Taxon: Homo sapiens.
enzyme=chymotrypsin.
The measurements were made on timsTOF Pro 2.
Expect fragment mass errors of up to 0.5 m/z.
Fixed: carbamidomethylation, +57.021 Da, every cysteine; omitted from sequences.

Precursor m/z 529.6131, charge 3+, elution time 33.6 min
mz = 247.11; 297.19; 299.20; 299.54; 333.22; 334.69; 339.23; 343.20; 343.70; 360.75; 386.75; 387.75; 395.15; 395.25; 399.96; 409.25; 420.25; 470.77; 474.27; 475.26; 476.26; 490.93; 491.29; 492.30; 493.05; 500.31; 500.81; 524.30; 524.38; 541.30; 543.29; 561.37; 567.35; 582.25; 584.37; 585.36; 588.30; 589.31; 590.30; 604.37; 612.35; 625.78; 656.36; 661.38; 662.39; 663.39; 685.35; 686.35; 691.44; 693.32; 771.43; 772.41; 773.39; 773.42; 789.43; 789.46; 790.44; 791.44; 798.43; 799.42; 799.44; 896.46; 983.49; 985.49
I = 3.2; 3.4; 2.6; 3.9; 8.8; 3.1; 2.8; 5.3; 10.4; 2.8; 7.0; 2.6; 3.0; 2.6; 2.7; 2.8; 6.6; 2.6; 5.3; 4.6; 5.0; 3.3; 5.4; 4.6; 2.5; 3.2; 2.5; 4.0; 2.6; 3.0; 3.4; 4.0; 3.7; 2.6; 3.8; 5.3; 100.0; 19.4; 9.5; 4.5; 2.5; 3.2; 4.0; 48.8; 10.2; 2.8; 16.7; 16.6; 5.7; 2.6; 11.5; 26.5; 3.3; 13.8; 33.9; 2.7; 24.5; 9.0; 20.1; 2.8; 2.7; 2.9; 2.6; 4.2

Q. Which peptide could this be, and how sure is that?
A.
* DMKVNPIQGLASKW | 0.99

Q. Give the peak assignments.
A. 247.11 = b2; 333.22 = y2; 395.25 = y7 2+; 420.25 = y3; 500.31 = y9 2+; 584.37 = b11 2+; 588.30 = b5; 589.31 = b5 13C; 604.37 = y5; 661.38 = y6; 662.39 = y6 13C; 685.35 = b6; 771.43 = y7-H2O; 772.41 = y7-NH3; 773.39 = y7-NH3 13C; 789.43 = y7; 798.43 = b7; 799.42 = b7 13C; 983.49 = b9

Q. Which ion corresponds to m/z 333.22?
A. The ion y2 accounts for m/z 333.22: the last 2 residues (KW), charge 1+.

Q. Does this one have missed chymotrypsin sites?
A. 1; cleavage was missed after L10.

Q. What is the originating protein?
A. Cytochrome c oxidase subunit 4 isoform 1, mitochondrial (COX4I1, P13073), residues 147 to 160.